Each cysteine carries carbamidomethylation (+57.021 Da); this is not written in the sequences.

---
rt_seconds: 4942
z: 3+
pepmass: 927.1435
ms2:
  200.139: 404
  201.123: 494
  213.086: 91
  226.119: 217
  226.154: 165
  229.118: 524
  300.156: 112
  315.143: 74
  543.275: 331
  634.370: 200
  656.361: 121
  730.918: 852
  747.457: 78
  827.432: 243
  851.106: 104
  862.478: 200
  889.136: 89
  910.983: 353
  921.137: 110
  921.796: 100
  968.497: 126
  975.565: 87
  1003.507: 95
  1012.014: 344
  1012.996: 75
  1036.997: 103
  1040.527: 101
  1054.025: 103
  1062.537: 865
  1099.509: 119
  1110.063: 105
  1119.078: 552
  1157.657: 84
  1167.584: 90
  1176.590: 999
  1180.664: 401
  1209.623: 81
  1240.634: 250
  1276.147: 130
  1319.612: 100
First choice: DLAKDITSDTSGDFRNALLSLAKGDR 90%
Formula: C117H195N35O43 | Intensity explained: 76% | Taxon: Homo sapiens | Measured neutral mass: 2778.409 Da | Stretches of unproven order: D1-L2, T10-D13, F14-R15, N16-R26
Peak assignments:
  200.139 int. AK
  201.123 a2+
  229.118 b2+
  300.156 b3+
  543.275 b5+
  656.361 b6+
  730.918 y13++
  827.432 y23+++
  851.106 y24+++
  910.983 y17++
  921.137 prec-H2O+++
  968.497 y18++
  1003.507 y19-NH3++
  1012.014 y19++
  1054.025 y20-NH3++
  1062.537 y20++
  1110.063 y21-H2O++
  1119.078 y21++
  1157.657 y11+
  1167.584 y22-H2O++
  1176.590 y22++
  1240.634 y23++
  1276.147 y24++

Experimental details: The sample was taken from Homo sapiens. Sample details: clinical group: rheumatoid arthritis; material: CD14+ monocytes; method: LC-MS/MS Q Exactive. Peptides were generated by digestion with trypsin. Fragmentation was carried out by HCD.